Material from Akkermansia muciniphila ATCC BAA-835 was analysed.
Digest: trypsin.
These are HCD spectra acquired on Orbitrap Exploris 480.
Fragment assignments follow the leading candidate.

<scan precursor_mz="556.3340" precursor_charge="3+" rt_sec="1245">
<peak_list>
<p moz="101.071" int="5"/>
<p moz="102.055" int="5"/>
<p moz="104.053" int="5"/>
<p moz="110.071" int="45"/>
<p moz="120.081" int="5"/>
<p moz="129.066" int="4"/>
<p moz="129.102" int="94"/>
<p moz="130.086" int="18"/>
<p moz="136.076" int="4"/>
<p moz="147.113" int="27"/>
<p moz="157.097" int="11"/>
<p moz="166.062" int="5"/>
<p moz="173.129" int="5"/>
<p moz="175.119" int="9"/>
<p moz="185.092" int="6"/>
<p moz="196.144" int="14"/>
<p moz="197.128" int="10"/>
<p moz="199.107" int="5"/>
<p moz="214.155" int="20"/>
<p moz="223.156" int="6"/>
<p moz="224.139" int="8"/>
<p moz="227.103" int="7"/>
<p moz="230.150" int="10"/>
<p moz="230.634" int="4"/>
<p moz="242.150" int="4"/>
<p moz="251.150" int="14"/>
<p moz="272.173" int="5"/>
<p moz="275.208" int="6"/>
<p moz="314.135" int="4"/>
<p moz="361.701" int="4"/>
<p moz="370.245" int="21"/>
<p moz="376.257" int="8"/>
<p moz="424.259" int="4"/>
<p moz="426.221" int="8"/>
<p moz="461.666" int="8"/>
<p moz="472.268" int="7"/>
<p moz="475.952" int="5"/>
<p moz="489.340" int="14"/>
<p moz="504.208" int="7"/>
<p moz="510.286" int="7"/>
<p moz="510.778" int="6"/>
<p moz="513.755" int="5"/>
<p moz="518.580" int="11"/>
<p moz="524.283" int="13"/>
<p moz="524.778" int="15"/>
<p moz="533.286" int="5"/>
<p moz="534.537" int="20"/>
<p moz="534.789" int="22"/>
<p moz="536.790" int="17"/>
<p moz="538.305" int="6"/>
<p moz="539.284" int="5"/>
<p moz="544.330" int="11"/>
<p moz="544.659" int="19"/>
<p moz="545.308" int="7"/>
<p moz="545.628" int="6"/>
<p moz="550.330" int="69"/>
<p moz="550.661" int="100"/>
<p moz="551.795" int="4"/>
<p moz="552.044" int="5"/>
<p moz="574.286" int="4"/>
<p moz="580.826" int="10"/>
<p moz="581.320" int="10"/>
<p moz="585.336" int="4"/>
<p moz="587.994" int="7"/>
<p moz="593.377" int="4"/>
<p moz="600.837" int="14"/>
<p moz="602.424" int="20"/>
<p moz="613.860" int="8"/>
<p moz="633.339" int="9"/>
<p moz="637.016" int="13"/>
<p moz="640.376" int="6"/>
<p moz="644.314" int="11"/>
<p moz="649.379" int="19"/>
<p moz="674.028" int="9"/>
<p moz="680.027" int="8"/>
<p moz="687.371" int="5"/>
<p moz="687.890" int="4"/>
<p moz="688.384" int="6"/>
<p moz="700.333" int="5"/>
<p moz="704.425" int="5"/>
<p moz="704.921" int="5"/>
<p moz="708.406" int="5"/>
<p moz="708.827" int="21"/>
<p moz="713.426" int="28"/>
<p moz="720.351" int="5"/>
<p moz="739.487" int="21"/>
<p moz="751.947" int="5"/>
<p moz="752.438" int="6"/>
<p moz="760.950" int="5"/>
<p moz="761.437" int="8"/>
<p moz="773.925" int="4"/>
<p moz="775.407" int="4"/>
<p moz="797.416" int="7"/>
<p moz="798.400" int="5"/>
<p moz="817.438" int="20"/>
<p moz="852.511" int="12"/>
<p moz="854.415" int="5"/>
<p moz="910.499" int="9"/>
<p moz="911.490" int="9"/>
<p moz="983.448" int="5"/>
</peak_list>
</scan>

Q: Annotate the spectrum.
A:
m/z 147.113: y(1) +K
m/z 275.208: y(2) +K
m/z 376.257: y(3) +T
m/z 489.340: y(4) +L
m/z 602.424: y(5) +L
m/z 739.487: y(6) +H
m/z 613.860: y(11) 2+
m/z 649.379: y(12) 2+ +A
m/z 713.426: y(13) 2+ +K
m/z 475.952: y(13) 3+
m/z 242.150: b(2) +QI
m/z 370.245: b(3) +K
m/z 533.286: b(10) 2+
m/z 760.950: b(14) 2+
m/z 129.102: y(1)-H2O
m/z 130.086: y(1)-NH3
m/z 640.376: y(12)-H2O 2+
m/z 704.425: y(13)-H2O 2+
m/z 224.139: b(2)-H2O
m/z 424.259: b(4)-NH3
m/z 538.305: b(5)-H2O
m/z 539.284: b(5)-NH3
m/z 797.416: b(8)-H2O
m/z 798.400: b(8)-NH3
m/z 910.499: b(9)-H2O
m/z 911.490: b(9)-NH3
m/z 524.283: b(10)-H2O 2+
m/z 524.778: b(10)-NH3 2+
m/z 580.826: b(11)-H2O 2+
m/z 581.320: b(11)-NH3 2+
m/z 687.890: b(13)-H2O 2+
m/z 688.384: b(13)-NH3 2+
m/z 752.438: b(14)-NH3 2+
m/z 101.071: a(1)
m/z 214.155: a(2)
m/z 550.330: p-H2O 3+
m/z 550.661: p-NH3 3+
m/z 223.156: internal-LH-CO
m/z 230.150: internal-TK
m/z 251.150: internal-LH
m/z 110.071: Imm-H
m/z 704.921: y(13)-H2O 2+ M+1

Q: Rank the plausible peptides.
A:
* QIKADSTALHLLTKK	confident, 99%